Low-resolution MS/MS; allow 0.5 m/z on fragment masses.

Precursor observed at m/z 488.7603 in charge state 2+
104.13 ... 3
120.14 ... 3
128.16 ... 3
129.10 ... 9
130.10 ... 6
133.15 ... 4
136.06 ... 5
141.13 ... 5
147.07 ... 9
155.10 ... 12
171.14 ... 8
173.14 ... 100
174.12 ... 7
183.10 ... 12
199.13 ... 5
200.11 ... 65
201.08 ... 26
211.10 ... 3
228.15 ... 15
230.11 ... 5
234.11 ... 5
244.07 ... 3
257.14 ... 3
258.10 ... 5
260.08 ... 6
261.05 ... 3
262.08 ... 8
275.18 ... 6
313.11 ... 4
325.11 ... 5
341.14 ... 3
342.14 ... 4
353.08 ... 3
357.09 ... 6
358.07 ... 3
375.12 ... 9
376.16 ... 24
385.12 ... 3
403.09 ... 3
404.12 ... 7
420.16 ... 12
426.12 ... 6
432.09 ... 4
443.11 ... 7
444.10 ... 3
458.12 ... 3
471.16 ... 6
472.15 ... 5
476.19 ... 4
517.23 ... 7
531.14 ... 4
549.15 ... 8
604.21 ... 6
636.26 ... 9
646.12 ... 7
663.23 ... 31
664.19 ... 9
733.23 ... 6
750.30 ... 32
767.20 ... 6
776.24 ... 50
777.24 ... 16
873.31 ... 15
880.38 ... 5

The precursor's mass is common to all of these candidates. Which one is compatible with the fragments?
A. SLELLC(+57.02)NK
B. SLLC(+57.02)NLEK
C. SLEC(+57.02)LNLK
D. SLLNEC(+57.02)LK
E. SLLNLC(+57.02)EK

Option D: SLLNEC(+57.02)LK. Matching b and y ions: 5 for A, 4 for B, 5 for C, 8 for D and 6 for E.

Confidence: 99%
Labelled peaks: {"a2": 173.14, "y6": 776.24, "y5": 663.23, "b2": 201.08, "y6+i": 777.24, "b2-H2O": 183.10, "y3": 420.16, "y1": 147.07, "y5+i": 664.19, "y1-H2O": 129.10, "y4": 549.15, "y2": 260.08, "y4-H2O": 531.14}